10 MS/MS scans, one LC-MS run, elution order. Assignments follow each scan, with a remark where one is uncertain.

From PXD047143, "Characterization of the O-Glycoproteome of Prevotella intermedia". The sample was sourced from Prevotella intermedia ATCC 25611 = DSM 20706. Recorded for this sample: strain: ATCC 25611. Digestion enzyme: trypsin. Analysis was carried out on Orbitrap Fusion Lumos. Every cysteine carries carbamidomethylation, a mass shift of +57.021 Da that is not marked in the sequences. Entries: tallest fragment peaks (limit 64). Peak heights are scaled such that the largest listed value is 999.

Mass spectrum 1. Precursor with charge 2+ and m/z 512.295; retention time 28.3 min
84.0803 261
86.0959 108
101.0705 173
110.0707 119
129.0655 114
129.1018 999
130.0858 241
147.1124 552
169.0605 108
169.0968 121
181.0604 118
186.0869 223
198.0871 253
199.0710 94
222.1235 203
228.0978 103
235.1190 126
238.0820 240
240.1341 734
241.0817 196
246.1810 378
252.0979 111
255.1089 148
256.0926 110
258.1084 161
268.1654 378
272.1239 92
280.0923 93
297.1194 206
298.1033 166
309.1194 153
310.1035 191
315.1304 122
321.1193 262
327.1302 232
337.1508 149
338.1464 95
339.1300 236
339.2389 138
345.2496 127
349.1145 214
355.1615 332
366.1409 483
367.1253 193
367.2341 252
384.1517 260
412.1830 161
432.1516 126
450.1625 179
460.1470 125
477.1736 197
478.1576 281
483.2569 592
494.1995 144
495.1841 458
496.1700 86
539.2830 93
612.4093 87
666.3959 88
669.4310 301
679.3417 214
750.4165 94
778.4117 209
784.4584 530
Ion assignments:
129.1018  y1-H2O
240.1341  b2
147.1124  y1
784.4584  y8
246.1810  y2
268.1654  int. VPA
355.1615  b3
669.4310  y7
84.0803  immonium K-NH3
367.2341  int. VPAV
130.0858  y1-NH3
679.3417  b7
778.4117  b8
222.1235  b2-H2O
412.1830  b4
337.1508  b3-H2O
345.2496  y3
750.4165  a8
272.1239  int. DGV
612.4093  y6
Candidates, best first: {"[Glu->pyro-Glu]-EKDGVPAVVK": "fair, 75%"}

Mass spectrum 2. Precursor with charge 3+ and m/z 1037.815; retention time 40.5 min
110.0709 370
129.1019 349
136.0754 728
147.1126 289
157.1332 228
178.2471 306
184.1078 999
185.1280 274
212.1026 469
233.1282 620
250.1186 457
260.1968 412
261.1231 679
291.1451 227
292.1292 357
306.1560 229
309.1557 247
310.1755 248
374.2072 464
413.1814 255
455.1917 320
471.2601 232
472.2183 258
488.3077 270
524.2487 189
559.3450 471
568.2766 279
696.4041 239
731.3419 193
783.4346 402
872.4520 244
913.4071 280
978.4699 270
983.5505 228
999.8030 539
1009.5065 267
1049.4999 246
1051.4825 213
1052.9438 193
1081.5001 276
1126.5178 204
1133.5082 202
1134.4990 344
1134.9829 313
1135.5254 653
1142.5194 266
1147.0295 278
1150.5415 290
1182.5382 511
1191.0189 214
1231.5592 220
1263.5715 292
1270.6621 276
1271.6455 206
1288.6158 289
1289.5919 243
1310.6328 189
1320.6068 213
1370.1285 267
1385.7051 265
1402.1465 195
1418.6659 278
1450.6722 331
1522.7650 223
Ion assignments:
184.1078  a2
136.0754  immonium Y
261.1231  int. PY
233.1282  int. PY-CO
999.8030  y26+++
1182.5382  y21++
559.3450  y5
212.1026  b2
374.2072  int. PYL
260.1968  y2
783.4346  y7
110.0709  immonium H
292.1292  b3-NH3
129.1019  y1-H2O
1450.6722  y25++
455.1917  b4-NH3
1150.5415  y21-CH4SO++
147.1126  y1
1288.6158  y23-CH4SO++
568.2766  b5-NH3
1418.6659  y25-CH4SO++
1081.5001  y19++
1270.6621  y12
185.1280  int. AL
488.3077  y4
472.2183  b4
309.1557  b3
1049.4999  y19-CH4SO++
696.4041  y6
471.2601  int. PPYL
157.1332  int. AL-CO
983.5505  y9
291.1451  b3-H2O
1320.6068  y23++
1402.1465  y24++
731.3419  b6-NH3
Candidates, best first: {"NPPYLYAMSYNQM[Oxidation]HN[Deamidated]SEATVSHALDIK": "fair, 70%", "NPPYLYAM[Oxidation]SYNQMHN[Deamidated]SEATVSHALDIK": "speculative, 15%"}

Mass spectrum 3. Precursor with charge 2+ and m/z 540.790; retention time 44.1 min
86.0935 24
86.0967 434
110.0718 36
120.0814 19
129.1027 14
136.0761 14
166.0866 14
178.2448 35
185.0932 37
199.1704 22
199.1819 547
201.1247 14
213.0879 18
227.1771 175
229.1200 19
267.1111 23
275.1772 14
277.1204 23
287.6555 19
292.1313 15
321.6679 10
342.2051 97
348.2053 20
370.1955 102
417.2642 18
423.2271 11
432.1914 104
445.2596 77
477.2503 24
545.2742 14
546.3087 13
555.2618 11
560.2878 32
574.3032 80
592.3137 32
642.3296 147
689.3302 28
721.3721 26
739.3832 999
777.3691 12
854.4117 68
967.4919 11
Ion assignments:
739.3832  y6
199.1819  a2
86.0967  immonium L/I
227.1771  b2
642.3296  y5
432.1914  y3
370.1955  y6++
342.2051  b3
574.3032  int. PPLHE
445.2596  int. PPLH
854.4117  y7
185.0932  int. DP-CO
110.0718  immonium H
721.3721  y6-H2O
477.2503  int. PLHE
267.1111  int. HE
277.1204  y2-H2O
348.2053  int. PLH
120.0814  immonium F
229.1200  int. LD
213.0879  int. DP
201.1247  int. LD-CO
166.0866  y1
545.2742  y4
423.2271  int. LDPP
967.4919  y8
321.6679  y5++
Candidates, best first: {"LLDPPLHEF": "firm, 99%"}
PTMs: none | Elemental formula: C52H77N11O14 | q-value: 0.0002

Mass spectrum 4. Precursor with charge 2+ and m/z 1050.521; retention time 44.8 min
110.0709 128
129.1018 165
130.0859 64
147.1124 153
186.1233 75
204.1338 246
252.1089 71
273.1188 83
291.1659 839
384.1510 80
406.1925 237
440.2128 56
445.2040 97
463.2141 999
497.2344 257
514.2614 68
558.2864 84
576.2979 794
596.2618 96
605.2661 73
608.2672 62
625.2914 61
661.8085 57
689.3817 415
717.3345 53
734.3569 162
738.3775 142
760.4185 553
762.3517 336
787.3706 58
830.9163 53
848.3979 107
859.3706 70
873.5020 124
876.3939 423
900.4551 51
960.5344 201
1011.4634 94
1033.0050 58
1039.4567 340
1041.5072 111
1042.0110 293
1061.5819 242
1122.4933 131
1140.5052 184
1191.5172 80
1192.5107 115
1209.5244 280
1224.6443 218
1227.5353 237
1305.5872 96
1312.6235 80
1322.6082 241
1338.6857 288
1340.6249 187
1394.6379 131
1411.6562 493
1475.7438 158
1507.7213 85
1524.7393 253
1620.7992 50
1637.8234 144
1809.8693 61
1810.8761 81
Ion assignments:
463.2141  y5
291.1659  y3
576.2979  y6
760.4185  y8
1411.6562  b13
876.3939  b8
689.3817  y7
1039.4567  b9
762.3517  b7
1042.0110  p-NH3++
1338.6857  y13
1209.5244  b11-H2O
497.2344  b5
1524.7393  b14
204.1338  y2
1061.5819  y11
1322.6082  b12-H2O
406.1925  y4
1227.5353  b11
1224.6443  y12
960.5344  y10
1340.6249  b12
1140.5052  b10
129.1018  y1-H2O
734.3569  a7
1475.7438  y14
147.1124  y1
1637.8234  b15
738.3775  y14++
1394.6379  b13-NH3
1122.4933  b10-H2O
110.0709  immonium H
873.5020  y9
1041.5072  p-H2O++
848.3979  a8
445.2040  y5-H2O
1011.4634  a9
1507.7213  b14-NH3
558.2864  y6-H2O
1810.8761  b17 isotope
1312.6235  a12
384.1510  int. TD[Dehydrated]GQ
186.1233  y2-H2O
605.2661  b11-H2O++
252.1089  int. HN
859.3706  b8-NH3
130.0859  y1-NH3
608.2672  b6-NH3
1809.8693  b17
625.2914  b6
661.8085  b12-H2O++
440.2128  b4
830.9163  y16++
1620.7992  b15-NH3
Candidates, best first: {"QLTD[Dehydrated]GQHNYTSIALLGDSGK": "tentative, 55%", "QLT[Dehydrated]DGQHNYTSIALLGDSGK": "speculative, 30%"}

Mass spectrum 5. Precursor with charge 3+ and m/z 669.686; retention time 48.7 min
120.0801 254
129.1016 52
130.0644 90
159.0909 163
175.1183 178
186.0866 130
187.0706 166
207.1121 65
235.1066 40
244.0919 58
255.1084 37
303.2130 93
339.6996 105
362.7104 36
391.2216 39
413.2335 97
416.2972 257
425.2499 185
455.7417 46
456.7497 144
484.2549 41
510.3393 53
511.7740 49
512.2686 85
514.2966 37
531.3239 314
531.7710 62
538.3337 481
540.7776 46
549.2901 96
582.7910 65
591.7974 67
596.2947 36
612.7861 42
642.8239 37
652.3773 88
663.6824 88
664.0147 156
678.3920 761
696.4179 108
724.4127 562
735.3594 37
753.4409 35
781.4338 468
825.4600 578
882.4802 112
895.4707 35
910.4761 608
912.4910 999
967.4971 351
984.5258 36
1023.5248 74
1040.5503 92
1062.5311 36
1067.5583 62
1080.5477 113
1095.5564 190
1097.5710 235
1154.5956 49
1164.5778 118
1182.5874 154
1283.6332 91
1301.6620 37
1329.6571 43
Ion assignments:
912.4910  y7
678.3920  y5
910.4761  b7
825.4600  y6
724.4127  b5
538.3337  b4
781.4338  b6
967.4971  b8
531.3239  y4
416.2972  y3
120.0801  immonium F
1097.5710  y9
1095.5564  b9
425.2499  b3
175.1183  y1
187.0706  int. GE
159.0909  immonium W
664.0147  p-NH3+++
1182.5874  b10
456.7497  y7++
186.0866  int. GQ
1164.5778  b10-H2O
1080.5477  y9-NH3
882.4802  a7
696.4179  a5
339.6996  y5++
413.2335  y6++
549.2901  y9++
303.2130  y2
1040.5503  y8
1283.6332  y11
663.6824  p-H2O+++
512.2686  y8-NH3++
1023.5248  y8-NH3
591.7974  b10++
582.7910  b10-H2O++
207.1121  int. SF-CO
1067.5583  a9
244.0919  int. GEG
510.3393  a4
511.7740  y8-H2O++
1154.5956  a10
455.7417  b7++
540.7776  y9-NH3++
1329.6571  b11
484.2549  b8++
235.1066  int. SF
391.2216  b6++
514.2966  y4-NH3
1301.6620  a11
735.3594  y12++
362.7104  b5++
895.4707  y7-NH3
753.4409  a6
Candidates, best first: {"[Delta:H(2)C(2)]-RIELWGEGQSFFDIKR": "fair, 70%"}

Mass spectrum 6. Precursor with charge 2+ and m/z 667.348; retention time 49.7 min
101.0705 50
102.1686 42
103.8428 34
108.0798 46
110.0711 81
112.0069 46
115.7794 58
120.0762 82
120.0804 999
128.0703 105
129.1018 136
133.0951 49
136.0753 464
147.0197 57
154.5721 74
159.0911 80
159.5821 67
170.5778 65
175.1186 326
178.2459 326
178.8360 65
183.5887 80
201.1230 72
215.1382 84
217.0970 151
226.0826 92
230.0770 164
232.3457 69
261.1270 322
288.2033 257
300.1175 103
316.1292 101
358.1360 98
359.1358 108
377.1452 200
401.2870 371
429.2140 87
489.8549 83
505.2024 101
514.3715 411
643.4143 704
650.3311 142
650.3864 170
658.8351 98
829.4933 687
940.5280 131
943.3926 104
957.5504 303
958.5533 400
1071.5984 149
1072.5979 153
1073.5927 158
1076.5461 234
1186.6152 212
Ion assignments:
120.0804  immonium F
643.4143  y5
829.4933  y6
514.3715  y4
401.2870  y3
175.1186  y1
957.5504  y7
288.2033  y2
1186.6152  y9
377.1452  b3
230.0770  int. N[Deamidated]N
1073.5927  y8 2nd isotope
1072.5979  y8 isotope
1071.5984  y8
940.5280  y7-NH3
359.1358  b3-H2O
316.1292  int. WE
505.2024  b4
358.1360  int. N[Deamidated]NQ
658.8351  p-NH3++
429.2140  int. WEI
159.0911  immonium W
101.0705  immonium Q
Candidates, best first: {"FN[Deamidated]NQWEIIIR": "firm, 98%"}
PTMs: deamidation on N2 | Elemental formula: C62H92N16O17

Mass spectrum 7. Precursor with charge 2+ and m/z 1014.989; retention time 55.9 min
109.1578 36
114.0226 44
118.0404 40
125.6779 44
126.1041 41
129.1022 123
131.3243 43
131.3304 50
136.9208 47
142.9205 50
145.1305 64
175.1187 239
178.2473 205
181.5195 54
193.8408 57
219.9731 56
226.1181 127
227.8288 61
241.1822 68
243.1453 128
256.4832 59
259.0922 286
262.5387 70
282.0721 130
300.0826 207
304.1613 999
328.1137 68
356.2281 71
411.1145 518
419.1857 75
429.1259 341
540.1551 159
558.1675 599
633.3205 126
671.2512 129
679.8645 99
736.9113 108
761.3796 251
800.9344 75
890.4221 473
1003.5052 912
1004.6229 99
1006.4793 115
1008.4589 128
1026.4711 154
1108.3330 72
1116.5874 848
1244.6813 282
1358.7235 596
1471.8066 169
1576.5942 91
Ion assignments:
304.1613  y2
1003.5052  y8
1116.5874  y9
558.1675  b5
1358.7235  y11
411.1145  b4-H2O
890.4221  y7
429.1259  b4
259.0922  int. EE
1244.6813  y10
761.3796  y6
175.1187  y1
300.0826  b3
1471.8066  y12
540.1551  b5-H2O
1026.4711  b9
282.0721  b3-H2O
671.2512  b6
1008.4589  b9-H2O
243.1453  int. NK
633.3205  y5
1006.4793  p-NH3++
679.8645  y11++
419.1857  y3
800.9344  y13++
356.2281  int. INK
Candidates, best first: {"DN[Ammonia-loss]SEEINKLLEQTLDER": "fair, 70%"}

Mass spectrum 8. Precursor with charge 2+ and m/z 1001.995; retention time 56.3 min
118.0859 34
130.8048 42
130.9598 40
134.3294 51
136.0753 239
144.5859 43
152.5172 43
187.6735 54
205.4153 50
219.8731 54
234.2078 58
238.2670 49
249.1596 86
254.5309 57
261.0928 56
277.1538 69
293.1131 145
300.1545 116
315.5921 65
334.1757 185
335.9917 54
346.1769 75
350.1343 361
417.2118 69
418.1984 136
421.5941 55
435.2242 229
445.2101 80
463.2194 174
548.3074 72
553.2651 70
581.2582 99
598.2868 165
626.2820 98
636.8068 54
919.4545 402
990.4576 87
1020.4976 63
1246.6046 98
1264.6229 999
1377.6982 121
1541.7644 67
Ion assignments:
1264.6229  y12
919.4545  y9
350.1343  b3
136.0753  immonium Y
435.2242  a4
334.1757  int. GLY
463.2194  b4
598.2868  a5
293.1131  b2
1377.6982  y13
300.1545  int. EGL
626.2820  b5
1246.6046  y12-H2O
249.1596  int. LY-CO
445.2101  b4-H2O
346.1769  int. PFT
277.1538  int. LY
1020.4976  y10
Candidates, best first: {"YEGLYIPFTPTSIMDGAK": "good, 90%"}
PTMs: none | Elemental formula: C93H139N19O28S | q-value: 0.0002

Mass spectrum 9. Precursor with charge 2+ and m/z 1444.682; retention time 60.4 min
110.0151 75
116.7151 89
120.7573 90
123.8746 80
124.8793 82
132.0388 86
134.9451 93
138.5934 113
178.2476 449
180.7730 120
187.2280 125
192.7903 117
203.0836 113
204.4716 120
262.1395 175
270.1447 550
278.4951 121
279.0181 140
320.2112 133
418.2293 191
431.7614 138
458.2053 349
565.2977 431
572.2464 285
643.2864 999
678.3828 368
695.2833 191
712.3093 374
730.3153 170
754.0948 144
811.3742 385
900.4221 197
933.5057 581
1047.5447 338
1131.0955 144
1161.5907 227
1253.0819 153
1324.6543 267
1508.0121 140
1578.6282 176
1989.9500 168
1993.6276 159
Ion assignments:
643.2864  b7
933.5057  y9
270.1447  b3
565.2977  y5
811.3742  b9-H2O
712.3093  b8-H2O
678.3828  y6
458.2053  b5
1047.5447  y10
572.2464  b6
1324.6543  y12
1161.5907  y11
900.4221  b10
418.2293  y4
262.1395  y2
730.3153  b8
203.0836  int. AM
Candidates, best first: {"[Delta:H(2)C(2)]-TAAMGNASVAAEGMYLYNNPSALFGVDK": "good, 90%"}
PTMs: an acetaldehyde adduct on the N-terminus | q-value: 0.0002

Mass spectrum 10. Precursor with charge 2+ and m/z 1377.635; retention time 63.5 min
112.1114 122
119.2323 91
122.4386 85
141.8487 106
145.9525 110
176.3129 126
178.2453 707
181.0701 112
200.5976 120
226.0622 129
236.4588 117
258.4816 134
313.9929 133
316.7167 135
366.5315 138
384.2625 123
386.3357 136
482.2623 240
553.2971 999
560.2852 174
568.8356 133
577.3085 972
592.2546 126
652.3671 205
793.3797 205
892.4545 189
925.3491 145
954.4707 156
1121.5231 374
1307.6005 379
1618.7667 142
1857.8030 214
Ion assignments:
553.2971  b5
577.3085  y5
1307.6005  y12
1121.5231  y11
482.2623  b4
1857.8030  y17
652.3671  b6
793.3797  y7
892.4545  y8
560.2852  y5-NH3
954.4707  b9
112.1114  a1
Candidates, best first: {"[Delta:H(2)C(2)]-IIDNAVMNGYCVAWGGDVSEPGFTR": "tentative, 40%"}